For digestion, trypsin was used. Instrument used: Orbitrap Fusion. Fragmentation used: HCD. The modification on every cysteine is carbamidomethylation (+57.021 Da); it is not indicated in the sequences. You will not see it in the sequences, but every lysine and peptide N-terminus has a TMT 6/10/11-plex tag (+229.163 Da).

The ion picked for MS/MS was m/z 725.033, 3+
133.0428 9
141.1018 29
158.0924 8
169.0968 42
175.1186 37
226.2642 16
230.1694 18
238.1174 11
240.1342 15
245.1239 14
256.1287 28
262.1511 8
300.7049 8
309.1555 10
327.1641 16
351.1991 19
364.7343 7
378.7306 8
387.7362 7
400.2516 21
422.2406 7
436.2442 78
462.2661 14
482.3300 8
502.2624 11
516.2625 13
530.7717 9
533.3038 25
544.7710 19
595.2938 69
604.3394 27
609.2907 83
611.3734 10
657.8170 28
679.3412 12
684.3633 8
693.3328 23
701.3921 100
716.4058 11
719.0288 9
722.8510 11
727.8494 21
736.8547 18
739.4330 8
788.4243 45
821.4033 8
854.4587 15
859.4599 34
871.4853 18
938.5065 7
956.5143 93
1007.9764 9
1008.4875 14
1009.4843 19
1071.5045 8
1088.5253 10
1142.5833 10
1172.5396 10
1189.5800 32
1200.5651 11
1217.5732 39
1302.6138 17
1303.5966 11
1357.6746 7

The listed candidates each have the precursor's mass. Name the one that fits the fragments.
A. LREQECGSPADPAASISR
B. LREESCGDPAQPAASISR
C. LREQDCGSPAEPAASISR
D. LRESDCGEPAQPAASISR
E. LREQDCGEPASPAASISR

Select E (LREQDCGEPASPAASISR).

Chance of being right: 99%
Peak identities: 133.0428: imm C(cam), 141.1018: PA-CO internal, 158.0924: y1-NH3+, 169.0968: PA internal, 175.1186: y1+, 230.1694: intact tag, 238.1174: PAS-H2O internal, 240.1342: PAA internal, 245.1239: y2-NH3+, 256.1287: PAS internal, 262.1511: y2+, 327.1641: ASPA internal, 351.1991: y7++, 378.7306: b4++, 436.2442: b5++, 462.2661: y4+, 482.3300: b2-NH3+, 516.2625: b6++, 533.3038: y5+, 544.7710: b7++, 604.3394: y6+, 609.2907: b8++, 611.3734: b3-NH3+, 657.8170: b9++, 684.3633: y7-NH3+, 693.3328: b10++, 701.3921: y7+, 719.0288: parent-H2O+++, 727.8494: b11-H2O++, 736.8547: b11++, 739.4330: b4-NH3+, 788.4243: y8+, 854.4587: b5-NH3+, 859.4599: y9+, 871.4853: b5+, 938.5065: y10-H2O+, 956.5143: y10+, 1071.5045: b7-NH3+, 1088.5253: b7+, 1142.5833: y12+, 1189.5800: a8+, 1217.5732: b8+, 1302.6138: y13+